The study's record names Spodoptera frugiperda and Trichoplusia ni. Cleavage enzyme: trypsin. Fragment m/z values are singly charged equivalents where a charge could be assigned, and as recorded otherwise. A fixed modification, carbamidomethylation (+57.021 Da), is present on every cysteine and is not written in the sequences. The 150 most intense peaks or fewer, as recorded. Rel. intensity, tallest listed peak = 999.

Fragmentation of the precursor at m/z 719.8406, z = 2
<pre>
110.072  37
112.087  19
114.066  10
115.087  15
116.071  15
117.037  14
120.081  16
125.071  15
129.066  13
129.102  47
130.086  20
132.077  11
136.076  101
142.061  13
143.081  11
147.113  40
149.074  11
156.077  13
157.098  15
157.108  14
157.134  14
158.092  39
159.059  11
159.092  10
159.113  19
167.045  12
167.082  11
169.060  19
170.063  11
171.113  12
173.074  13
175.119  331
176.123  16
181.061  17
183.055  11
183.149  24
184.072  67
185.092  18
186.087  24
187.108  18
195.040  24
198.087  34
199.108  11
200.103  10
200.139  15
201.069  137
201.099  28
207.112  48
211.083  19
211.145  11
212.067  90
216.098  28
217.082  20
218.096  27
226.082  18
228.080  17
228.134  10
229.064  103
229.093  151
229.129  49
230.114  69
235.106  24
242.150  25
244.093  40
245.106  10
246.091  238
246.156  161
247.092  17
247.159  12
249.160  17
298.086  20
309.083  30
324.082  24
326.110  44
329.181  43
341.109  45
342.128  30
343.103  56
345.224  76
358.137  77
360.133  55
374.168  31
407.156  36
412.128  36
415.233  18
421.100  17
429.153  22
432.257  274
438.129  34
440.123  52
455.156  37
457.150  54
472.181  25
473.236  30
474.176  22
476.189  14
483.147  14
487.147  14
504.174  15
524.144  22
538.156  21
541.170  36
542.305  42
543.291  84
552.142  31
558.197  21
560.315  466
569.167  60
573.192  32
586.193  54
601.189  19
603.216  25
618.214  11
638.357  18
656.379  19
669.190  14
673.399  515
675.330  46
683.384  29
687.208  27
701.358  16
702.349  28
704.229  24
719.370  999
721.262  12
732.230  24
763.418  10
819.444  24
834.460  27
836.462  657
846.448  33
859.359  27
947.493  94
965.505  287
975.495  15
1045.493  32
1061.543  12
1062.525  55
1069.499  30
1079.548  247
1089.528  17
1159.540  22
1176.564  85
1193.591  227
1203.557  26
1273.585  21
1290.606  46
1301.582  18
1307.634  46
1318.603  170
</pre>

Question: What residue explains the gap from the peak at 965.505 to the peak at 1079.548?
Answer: The spacing of 114.043 matches asparagine (N), whose residue mass is 114.043.

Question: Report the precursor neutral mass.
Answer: The value is 1437.667 Da, the product of (m/z − 1.00728) and 2.

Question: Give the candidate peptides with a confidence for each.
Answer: MNNNEYIQSVAR, confident

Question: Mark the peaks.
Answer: 175.119 is y1, 246.156 is y2, 345.224 is y3, 432.257 is y4, 560.315 is y5, 673.399 is y6, 836.462 is y7, 965.505 is y8, 1079.548 is y9, 1193.591 is y10, 1307.634 is y11, 246.091 is b2, 360.133 is b3, 474.176 is b4, 603.216 is b5, 157.108 is y1-H2O, 158.092 is y1-NH3, 229.129 is y2-NH3, 415.233 is y4-NH3, 542.305 is y5-H2O, 543.291 is y5-NH3, 656.379 is y6-NH3, 819.444 is y7-NH3, 947.493 is y8-H2O, 1061.543 is y9-H2O, 1062.525 is y9-NH3, 1176.564 is y10-NH3, 1290.606 is y11-NH3, 228.080 is b2-H2O, 229.064 is b2-NH3, 343.103 is b3-NH3, 457.150 is b4-NH3, 586.193 is b5-NH3, 218.096 is a2, 159.113 is internal SV-CO, 171.113 is internal VA, 187.108 is internal SV, 198.087 is internal QS-H2O, 201.099 is internal NN-CO, 216.098 is internal QS, 226.082 is internal NE-H2O, 229.093 is internal NN, 242.150 is internal IQ, 244.093 is internal NE, 329.181 is internal IQS, 358.137 is internal NNE, 407.156 is internal NEY, 472.181 is internal NNNE, 112.087 is immonium R-NH3, 136.076 is immonium Y, 176.123 is y1 iso1, 247.092 is b2 iso1, 247.159 is y2 iso1

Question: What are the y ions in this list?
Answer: y1, y2, y3, y4, y5, y6, y7, y8, y9, y10 and y11.

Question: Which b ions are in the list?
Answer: b2, b3, b4 and b5.